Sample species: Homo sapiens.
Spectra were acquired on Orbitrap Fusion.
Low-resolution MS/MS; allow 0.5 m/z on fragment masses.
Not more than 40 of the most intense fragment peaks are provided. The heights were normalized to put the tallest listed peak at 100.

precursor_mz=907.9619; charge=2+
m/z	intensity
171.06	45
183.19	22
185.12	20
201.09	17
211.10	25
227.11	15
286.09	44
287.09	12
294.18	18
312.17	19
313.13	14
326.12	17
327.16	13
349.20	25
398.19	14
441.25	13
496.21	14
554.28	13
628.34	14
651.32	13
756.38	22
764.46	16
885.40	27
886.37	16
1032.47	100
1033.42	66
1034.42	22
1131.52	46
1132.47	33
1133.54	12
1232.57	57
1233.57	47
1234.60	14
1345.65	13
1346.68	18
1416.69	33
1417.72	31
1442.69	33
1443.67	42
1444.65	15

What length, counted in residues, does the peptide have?
17 residues in total.

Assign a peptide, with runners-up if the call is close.
GISDPLTVFEQTEAAAR(+10.01)
Est. probability: 0.98

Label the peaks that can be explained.
y9 = 1032.47; y9 13C = 1033.42; y11 = 1232.57; y11 13C = 1233.57; y10 = 1131.52; b2 = 171.06; y13 = 1442.69; y10 13C = 1132.47; y8 = 885.40; y7 = 756.38; y1 = 185.12; y8 13C = 886.37; y6 = 628.34; y4 = 398.19; y3 = 327.16; y12 = 1345.65

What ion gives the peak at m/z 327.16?
The peak at m/z 327.16 is the ion y3, which here means the last 3 residues (AAR), charge 1+.

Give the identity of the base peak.
The signal at m/z 1032.47 is annotated y9: the last 9 residues (FEQTEAAAR), charge 1+.